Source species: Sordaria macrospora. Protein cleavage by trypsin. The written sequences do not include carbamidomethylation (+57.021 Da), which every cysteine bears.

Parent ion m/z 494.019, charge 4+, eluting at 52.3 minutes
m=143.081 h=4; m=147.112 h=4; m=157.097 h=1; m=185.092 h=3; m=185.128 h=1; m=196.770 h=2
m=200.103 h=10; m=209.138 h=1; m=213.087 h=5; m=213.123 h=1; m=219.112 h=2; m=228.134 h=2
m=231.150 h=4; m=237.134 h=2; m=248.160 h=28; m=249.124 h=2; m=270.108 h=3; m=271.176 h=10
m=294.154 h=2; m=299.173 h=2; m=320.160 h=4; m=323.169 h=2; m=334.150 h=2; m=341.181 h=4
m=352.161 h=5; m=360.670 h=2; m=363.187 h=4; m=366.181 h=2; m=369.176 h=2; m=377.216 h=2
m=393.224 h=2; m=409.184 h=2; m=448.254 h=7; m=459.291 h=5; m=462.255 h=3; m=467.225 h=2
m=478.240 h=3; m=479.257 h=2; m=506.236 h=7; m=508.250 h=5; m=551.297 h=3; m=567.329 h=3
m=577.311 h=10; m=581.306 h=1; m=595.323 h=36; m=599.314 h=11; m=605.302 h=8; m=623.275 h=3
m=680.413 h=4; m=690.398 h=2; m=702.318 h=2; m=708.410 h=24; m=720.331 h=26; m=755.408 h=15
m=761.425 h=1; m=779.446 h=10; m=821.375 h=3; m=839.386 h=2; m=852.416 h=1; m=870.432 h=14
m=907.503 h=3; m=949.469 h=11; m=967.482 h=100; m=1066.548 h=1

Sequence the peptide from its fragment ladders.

A neutral mass of 1972.047 Da follows from the precursor at m/z 494.019 with charge 4+.

Beginning at water plus a proton (19.018), read the y ions from the C-terminus:
y1 147.112: +128.094 = K
y2 248.160: +101.048 = T
y3 363.187: +115.027 = D
y4 462.255: +99.068 = V
y5 599.314: +137.059 = H
y 755.408: +156.094 = maybe R, or G + V; order not shown
y 870.432: +115.024 = D
y 967.482: +97.050 = P
y 1066.548: +99.066 = V
Between the last y ion and the whole peptide (MH+): 906.51 = residues not identified by this step

b ions: N-terminus first, starting mass one proton (1.007):
b 377.216: +376.209 = residues not identified by this step
b 448.254: +71.038 = A
b 595.323: +147.069 = F
b 708.410: +113.087 = L/I
b 779.446: +71.036 = A
b 907.503: +128.057 = maybe Q, or A + G; order not shown

Putting the steps together: <376.209>AFLA<128.057>VPD<156.094>HVDTK. This is not a full sequence. Mass does not tell L from I, so L stands for either.

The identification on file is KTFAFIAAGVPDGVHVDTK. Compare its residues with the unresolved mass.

376.209 Da is KTF, whose residues add up to 376.211.
128.057 Da is AG, whose residues add up to 128.059.
156.094 Da is GV, whose residues add up to 156.090.
Its calculated mass is 1972.042 Da, and the precursor gives 1972.047.

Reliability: secure, 99%
Ion assignments: 143.081 -> AA internal; 147.112 -> y1; 157.097 -> GV internal; 185.092 -> PD-28 internal; 185.128 -> IA internal; 200.103 -> AAG internal; 209.138 -> VH-28 internal; 213.087 -> PD internal; 213.123 -> b2-17; 219.112 -> FA internal; 228.134 -> AGV internal; 237.134 -> VH internal; 248.160 -> y2; 249.124 -> TF internal; 270.108 -> PDG internal; 294.154 -> GVH internal; 299.173 -> AAGV internal; 320.160 -> TFA internal; 323.169 -> y9^3+; 341.181 -> y6-17^2+; 352.161 -> HVD internal; 363.187 -> y3; 366.181 -> FAF internal; 369.176 -> GVPD internal; 377.216 -> b3; 393.224 -> GVHV internal; 409.184 -> DGVH internal; 448.254 -> b4; 462.255 -> y4; 467.225 -> TFAF internal; 506.236 -> PDGVH internal; 567.329 -> a5; 577.311 -> b5-18; 581.306 -> y5-18; 595.323 -> b5; 599.314 -> y5; 605.302 -> PDGVHV internal; 680.413 -> a6; 690.398 -> b6-18; 708.410 -> b6; 755.408 -> y7; 779.446 -> b7; 852.416 -> y8-18; 870.432 -> y8; 907.503 -> b9; 949.469 -> y9-18; 967.482 -> y9; 1066.548 -> y10